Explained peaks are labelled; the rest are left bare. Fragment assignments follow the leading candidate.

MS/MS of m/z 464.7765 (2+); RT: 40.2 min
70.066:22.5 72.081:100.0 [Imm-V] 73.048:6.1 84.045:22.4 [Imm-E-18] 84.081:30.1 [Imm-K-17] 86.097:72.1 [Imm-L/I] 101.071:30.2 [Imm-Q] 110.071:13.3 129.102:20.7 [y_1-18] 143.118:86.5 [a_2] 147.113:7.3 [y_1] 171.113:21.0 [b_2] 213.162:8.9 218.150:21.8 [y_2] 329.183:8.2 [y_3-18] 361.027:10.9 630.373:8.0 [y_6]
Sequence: AVQGLLEAK (prob. 0.99)
Modified residues: none | Formula: C41H73N11O13 | Calculated mass: 927.5389 Da | Share of listed intensity explained: 87% | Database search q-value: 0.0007 | Observed mass: 927.538 Da

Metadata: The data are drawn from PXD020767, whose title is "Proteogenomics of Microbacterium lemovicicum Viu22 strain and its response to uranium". Taxon: Microbacterium sp. LEw-1055. Conditions of this sample: strain: Viu22. Proteins were digested with trypsin. Which instrument? Q Exactive HF.